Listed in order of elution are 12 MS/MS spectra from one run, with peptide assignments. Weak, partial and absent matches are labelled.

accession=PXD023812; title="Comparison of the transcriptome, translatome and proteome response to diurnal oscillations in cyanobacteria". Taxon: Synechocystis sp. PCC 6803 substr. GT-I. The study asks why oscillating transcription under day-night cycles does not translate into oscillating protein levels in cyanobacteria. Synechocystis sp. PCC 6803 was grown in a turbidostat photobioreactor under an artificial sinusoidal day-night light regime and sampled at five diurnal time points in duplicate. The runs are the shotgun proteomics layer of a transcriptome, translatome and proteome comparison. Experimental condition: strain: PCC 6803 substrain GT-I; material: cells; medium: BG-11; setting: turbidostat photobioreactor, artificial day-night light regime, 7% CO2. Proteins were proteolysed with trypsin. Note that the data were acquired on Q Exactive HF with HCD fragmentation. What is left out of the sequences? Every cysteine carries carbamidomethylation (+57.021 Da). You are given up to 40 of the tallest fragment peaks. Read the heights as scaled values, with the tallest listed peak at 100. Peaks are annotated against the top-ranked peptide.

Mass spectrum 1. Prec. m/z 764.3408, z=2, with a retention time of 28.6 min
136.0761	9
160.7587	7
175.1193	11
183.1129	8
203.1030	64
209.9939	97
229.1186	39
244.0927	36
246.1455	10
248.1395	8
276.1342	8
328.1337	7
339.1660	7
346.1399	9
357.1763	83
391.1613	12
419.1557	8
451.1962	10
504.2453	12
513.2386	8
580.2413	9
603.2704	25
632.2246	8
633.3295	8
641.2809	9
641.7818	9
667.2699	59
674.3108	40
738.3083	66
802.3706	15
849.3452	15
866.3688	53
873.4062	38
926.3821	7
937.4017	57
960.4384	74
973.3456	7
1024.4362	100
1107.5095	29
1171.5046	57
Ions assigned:
y(1) +R 175.12
y(3) +EM[Oxidation] 451.20
y(4) +E 580.24
y(5) +S 667.27
y(6) +A 738.31
y(7) +Q 866.37
y(8) +A 937.40
y(9) +S 1024.44
y(10) +F 1171.50
b(2) +LN[Deamidated] 229.12
b(3) +Q 357.18
b(4) +F 504.25
y(5)-CH4SO 603.27
y(6)-CH4SO 674.31
y(7)-CH4SO 802.37
y(7)-NH3 849.35
y(8)-CH4SO 873.41
y(9)-CH4SO 960.44
y(10)-CH4SO 1107.51
y(11)-H2O++ 641.28
b(3)-H2O 339.17
int N[Deamidated]Q 244.09
int QF-CO 248.14
int QF 276.13
int N[Deamidated]QF 391.16
y(11)-H2O++ 13C 641.78
Peptide: LN[Deamidated]QFSAQASEEM[Oxidation]R
Confidence: 98%
Alternative assignments: nothing close

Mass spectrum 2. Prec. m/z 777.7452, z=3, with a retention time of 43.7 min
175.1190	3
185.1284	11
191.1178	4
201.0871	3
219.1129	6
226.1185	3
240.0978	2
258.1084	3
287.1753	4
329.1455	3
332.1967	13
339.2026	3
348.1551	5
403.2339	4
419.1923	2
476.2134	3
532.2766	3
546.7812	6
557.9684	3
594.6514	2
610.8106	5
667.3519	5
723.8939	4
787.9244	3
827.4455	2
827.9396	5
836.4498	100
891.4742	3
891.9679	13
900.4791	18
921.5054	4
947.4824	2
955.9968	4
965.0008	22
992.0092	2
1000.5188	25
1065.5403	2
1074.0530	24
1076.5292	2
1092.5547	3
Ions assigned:
y(1) +R 175.12
y(10) 1092.55
y(10)++ 546.78
y(11)++ +Q 610.81
y(12)++ +I 667.35
y(13)++ +L 723.89
y(14)++ +Q 787.92
y(15)++ +P 836.45
y(16)++ +Q 900.48
y(17)++ +E 965.00
y(18)++ +A 1000.52
y(19)++ +F 1074.05
b(2) +AL 185.13
b(3) +F 332.20
b(4) +A 403.23
b(5) +E 532.28
y(15)-H2O++ 827.45
y(15)-NH3++ 827.94
y(16)-H2O++ 891.47
y(16)-NH3++ 891.97
y(17)-H2O++ 956.00
y(18)-NH3++ 992.01
y(19)-NH3++ 1065.54
int FA-CO 191.12
int AE 201.09
int FA 219.11
int QP 226.12
int EQ-H2O 240.10
int EQ 258.11
int AEQ 329.15
int PQL 339.20
int FAE 348.16
int FAEQ 476.21
Peptide: ALFAEQPQLIQPGGNAYTSR[Methyl]R
Confidence: 75%
Alternative assignments: nothing close

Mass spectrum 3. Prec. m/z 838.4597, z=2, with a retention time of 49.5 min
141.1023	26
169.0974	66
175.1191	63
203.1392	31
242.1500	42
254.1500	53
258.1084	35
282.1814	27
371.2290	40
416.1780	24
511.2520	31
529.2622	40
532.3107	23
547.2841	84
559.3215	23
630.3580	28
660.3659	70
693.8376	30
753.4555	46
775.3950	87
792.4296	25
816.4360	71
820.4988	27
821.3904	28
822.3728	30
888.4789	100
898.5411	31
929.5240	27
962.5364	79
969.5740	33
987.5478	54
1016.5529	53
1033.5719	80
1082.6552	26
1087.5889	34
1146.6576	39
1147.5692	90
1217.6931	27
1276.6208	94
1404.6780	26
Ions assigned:
y(5) 532.31
y(7) +M[Oxidation]L 792.43
y(9) +GI 962.54
y(10) +A 1033.57
y(11) +L 1146.66
y(12) +A 1217.69
b(5) 529.26
y(8)-NH3 888.48
y(9)-CH4SO 898.54
y(10)-CH4SO 969.57
y(10)-NH3 1016.55
y(11)-CH4SO 1082.66
b(5)-H2O 511.25
int LAG 242.15
int SQEA 416.18
Peptide: LSQEALAGIM[Oxidation]LGNITK isolated at M+1
Confidence: 90%
Alternative assignments: nothing close

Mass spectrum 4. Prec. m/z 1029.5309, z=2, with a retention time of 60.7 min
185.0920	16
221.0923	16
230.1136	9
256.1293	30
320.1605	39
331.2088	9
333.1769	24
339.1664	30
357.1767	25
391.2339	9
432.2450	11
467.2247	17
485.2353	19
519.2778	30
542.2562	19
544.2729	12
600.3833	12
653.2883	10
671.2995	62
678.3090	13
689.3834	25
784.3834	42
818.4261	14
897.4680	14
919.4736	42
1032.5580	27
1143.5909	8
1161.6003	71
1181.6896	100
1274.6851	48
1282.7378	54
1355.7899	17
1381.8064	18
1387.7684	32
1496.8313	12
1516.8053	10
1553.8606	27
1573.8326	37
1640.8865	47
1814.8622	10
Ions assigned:
y(3) +GEK 333.18
y(4) +V 432.25
y(5) +S 519.28
y(7) +GL 689.38
y(8) +E 818.43
y(9) +T 919.47
y(10) +I 1032.56
y(11) +E 1161.60
y(12) +I 1274.69
y(13) +L 1387.77
y(14) +E 1516.81
y(15) +G 1573.83
b(2) +[Delta:H(2)C(2)]-TG 185.09
b(3) +A 256.13
b(4) +T 357.18
b(5) +Q 485.24
b(6) +G 542.26
b(7) +E 671.30
b(8) +L 784.38
b(9) +I 897.47
y(11)-H2O 1143.59
b(4)-H2O 339.17
b(5)-H2O 467.22
b(7)-H2O 653.29
int TQ 230.11
Peptide: [Delta:H(2)C(2)]-TGATQGELIEITEGLSVGEK
Confidence: 80%
Alternative assignments: nothing close

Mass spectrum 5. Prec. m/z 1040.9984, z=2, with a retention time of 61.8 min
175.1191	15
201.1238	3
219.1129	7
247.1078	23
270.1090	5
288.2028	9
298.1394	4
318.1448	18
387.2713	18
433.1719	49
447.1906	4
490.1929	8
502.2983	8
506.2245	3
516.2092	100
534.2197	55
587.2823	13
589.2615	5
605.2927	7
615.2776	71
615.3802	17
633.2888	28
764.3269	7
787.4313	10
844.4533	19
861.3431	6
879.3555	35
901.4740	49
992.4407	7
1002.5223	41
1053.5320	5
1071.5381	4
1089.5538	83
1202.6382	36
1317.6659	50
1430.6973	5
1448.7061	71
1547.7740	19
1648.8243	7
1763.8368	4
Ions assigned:
y(1) +R 175.12
y(2) +I 288.20
y(3) +V 387.27
y(4) +D 502.30
y(5) +L 615.38
y(7) +GD 787.43
y(8) +G 844.45
y(9) +G 901.47
y(10) +T 1002.52
y(11) +S 1089.55
y(12) +L 1202.64
y(13) +D 1317.67
y(14) +M 1448.71
y(15) +V 1547.77
y(16) +T 1648.82
y(17) +D 1763.84
b(2) +[Delta:H(2)C(2)]-YG 247.11
b(3) +A 318.14
b(4) +D 433.17
b(5) +T 534.22
b(6) +V 633.29
b(7) +M 764.33
b(8) +D 879.36
b(9) +L 992.44
y(11)-H2O 1071.54
y(14)-H2O 1430.70
b(5)-H2O 516.21
b(6)-H2O 615.28
b(8)-H2O 861.34
a(2) 219.11
a(5) 506.22
a(6) 605.29
int TV 201.12
int DTVM 447.19
Peptide: [Delta:H(2)C(2)]-YGADTVMDLSTGGGDLDVIR
Confidence: 90%
Alternative assignments: nothing close

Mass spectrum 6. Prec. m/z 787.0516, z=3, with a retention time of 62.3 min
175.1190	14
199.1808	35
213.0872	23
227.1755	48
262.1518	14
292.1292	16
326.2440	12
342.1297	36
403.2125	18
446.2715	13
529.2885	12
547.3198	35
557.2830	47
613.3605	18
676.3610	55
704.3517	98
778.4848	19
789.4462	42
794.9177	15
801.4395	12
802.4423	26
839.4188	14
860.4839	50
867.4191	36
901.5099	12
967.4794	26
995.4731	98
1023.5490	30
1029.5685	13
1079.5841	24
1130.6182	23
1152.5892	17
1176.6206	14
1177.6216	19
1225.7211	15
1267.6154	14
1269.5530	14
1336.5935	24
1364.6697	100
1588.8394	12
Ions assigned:
y(1) +R 175.12
y(2) +S 262.15
y(4) +AL 446.27
y(5) +T 547.32
y(6) +E 676.36
y(7) +L 789.45
y(8) +A 860.48
y(9) +Y 1023.55
y(10) +E 1152.59
y(11) +D 1267.62
y(12) +P 1364.67
b(5) 557.28
b(6) +F 704.35
b(7) +Y 867.42
b(8) +Q 995.47
b(11) +PDE 1336.59
a(5) 529.29
a(7) 839.42
a(8) 967.48
int PD 213.09
int YQ 292.13
int PDE 342.13
Peptide: RN[Ammonia-loss]GFVFYQPDEYALETALSR
Confidence: 70%
Alternative assignments: nothing close

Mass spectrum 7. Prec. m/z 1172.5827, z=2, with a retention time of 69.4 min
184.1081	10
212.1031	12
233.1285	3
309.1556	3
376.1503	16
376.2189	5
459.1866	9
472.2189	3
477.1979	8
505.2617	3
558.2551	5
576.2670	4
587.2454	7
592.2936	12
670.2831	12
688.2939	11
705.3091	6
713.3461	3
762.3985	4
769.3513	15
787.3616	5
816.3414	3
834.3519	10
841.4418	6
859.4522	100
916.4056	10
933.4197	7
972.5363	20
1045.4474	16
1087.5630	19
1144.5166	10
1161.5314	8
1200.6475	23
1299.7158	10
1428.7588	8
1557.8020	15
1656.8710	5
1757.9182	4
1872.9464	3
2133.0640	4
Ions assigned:
y(3) +TQK 376.22
y(4) +E 505.26
y(5) +S 592.29
y(7) +GL 762.40
y(8) +P 859.45
y(9) +I 972.54
y(10) +D 1087.56
y(11) +L 1200.65
y(12) +V 1299.72
y(13) +E 1428.76
y(14) +E 1557.80
y(15) +V 1656.87
y(16) +T 1757.92
y(17) +D 1872.95
y(19) +PY 2133.06
b(2) +[Delta:H(2)C(2)]-NA 212.10
b(3) +P 309.16
b(4) +Y 472.22
b(5) +D 587.25
b(6) +T 688.29
b(7) +V 787.36
b(8) +E 916.41
b(9) +E 1045.45
b(10) +V 1144.52
y(8)-H2O 841.44
b(6)-H2O 670.28
b(7)-H2O 769.35
a(2) 184.11
int PYD 376.15
int PYDT 477.20
int PYDTV 576.27
int PYDTVE 705.31
Peptide: [Delta:H(2)C(2)]-NAPYDTVEEVLDIPGLSETQK
Confidence: 85%
Alternative assignments: nothing close

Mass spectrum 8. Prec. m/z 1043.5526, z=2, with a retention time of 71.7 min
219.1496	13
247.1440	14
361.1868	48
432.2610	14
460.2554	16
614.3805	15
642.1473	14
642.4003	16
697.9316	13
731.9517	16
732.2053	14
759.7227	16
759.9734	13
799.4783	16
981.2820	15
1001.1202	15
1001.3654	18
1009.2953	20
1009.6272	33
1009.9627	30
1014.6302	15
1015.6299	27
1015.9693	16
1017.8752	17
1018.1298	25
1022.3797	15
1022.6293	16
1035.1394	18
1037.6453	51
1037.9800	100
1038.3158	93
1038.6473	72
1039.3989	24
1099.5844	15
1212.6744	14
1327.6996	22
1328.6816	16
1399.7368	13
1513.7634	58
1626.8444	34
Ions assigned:
y(7) 799.48
y(10) +AND 1099.58
y(11) +L 1212.67
y(12) +D 1327.70
y(14) +N[Deamidated]A 1513.76
y(15) +L 1626.84
b(2) +FV 247.14
b(3) +N 361.19
b(4) +V 460.26
a(2) 219.15
a(4) 432.26
Peptide: FVNVLN[Deamidated]ADLANDLGNLLNR
Confidence: 60%
Alternative assignments: nothing close

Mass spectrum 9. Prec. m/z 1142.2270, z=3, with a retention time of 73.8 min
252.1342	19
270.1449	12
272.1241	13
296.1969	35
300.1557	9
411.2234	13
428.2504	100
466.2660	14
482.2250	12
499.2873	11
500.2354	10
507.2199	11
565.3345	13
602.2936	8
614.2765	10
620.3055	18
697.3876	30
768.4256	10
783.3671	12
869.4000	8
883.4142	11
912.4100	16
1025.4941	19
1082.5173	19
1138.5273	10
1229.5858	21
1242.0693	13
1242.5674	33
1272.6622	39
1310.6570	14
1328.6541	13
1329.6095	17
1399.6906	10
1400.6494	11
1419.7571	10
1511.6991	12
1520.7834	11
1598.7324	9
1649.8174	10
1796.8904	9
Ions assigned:
y(4) 428.25
y(5) +A 499.29
y(7) +PT 697.39
y(8) +A 768.43
y(14) 1310.66
b(4) 507.22
b(5) +L 620.31
b(6) +Y 783.37
b(7) +E 912.41
b(8) +L 1025.49
b(9) +G 1082.52
b(10) +F 1229.59
b(11) +V 1328.65
b(12) +A 1399.69
y(4)-NH3 411.22
b(5)-H2O 602.29
int APT-H2O 252.13
int APT 270.14
int PVV 296.20
int ELG 300.16
int PTAPV 466.27
int PTAPVV 565.33
Peptide: SYQQLYELGFVASPFEGPTPTGTN[Deamidated]AAPTAPVVN
Confidence: 70%
Alternative assignments: SYQQLYELGFVASPFEGPTPTGTNAAPTAPVVN isolated at M+1 (10%)
Deamidation and a 13C precursor both add about 1 Da.

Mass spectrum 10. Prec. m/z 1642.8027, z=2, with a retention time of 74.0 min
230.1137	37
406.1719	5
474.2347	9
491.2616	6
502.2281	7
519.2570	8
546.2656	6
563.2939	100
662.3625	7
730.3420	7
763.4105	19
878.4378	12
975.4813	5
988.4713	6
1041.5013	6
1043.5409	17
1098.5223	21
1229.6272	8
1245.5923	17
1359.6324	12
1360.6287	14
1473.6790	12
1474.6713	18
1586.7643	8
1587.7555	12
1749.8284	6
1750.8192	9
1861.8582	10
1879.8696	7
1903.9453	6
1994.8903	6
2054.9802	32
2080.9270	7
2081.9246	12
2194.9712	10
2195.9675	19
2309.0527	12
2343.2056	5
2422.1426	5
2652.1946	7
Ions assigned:
y(18) 2054.98
b(11) 1229.63
Peptide: ILDEMGPLFNVPPVTNIYEVCSEVEAYGK isolated at M+1
Confidence: 55%
Alternative assignments: nothing close

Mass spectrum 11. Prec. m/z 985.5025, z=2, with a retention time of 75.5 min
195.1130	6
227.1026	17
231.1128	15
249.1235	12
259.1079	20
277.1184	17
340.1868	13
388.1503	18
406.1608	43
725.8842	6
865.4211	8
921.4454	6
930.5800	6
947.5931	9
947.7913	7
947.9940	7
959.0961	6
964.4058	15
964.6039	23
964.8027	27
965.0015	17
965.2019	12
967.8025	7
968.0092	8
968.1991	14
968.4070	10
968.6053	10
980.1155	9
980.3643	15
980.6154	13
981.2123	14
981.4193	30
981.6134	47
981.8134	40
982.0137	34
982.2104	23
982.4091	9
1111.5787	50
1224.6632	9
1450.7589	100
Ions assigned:
y(9) 1111.58
y(10) +L 1224.66
y(12) +PE 1450.76
y(12)++ 725.88
b(2) +EF 277.12
b(3) +E 406.16
b(2)-H2O 259.11
b(3)-H2O 388.15
a(2) 249.12
int EIP 340.19
Peptide: EFEIPELPSEIYSIFR isolated at M+1
Confidence: 90%
Alternative assignments: nothing close

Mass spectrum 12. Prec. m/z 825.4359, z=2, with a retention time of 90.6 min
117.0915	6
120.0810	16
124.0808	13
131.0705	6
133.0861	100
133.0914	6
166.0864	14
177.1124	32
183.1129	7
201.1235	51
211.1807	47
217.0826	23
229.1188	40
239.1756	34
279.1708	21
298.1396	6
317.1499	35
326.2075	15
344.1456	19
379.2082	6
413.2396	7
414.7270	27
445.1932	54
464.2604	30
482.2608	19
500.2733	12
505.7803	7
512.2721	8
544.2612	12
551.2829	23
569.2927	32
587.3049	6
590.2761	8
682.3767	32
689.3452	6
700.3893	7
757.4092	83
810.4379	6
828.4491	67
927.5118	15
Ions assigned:
y(1) +F 166.09
y(2) +L 279.17
b(2) +[Delta:H(2)C(2)]-LV 239.18
b(3) +S 326.21
b(4) +S 413.24
b(5) +S 500.27
b(6) +S 587.30
b(7) +L 700.39
b(8) +G 757.41
b(9) +A 828.45
b(10) +V 927.51
b(5)-H2O 482.26
b(6)-H2O 569.29
b(7)-H2O 682.38
b(9)-H2O 810.44
a(2) 211.18
int SL-H2O 183.11
int SL 201.12
int TD 217.08
int DI 229.12
int DID 344.15
int TDID 445.19
immonium F 120.08
Peptide: [Delta:H(2)C(2)]-LVSSSSLGAVTDIDLF
Confidence: 85%
Alternative assignments: nothing close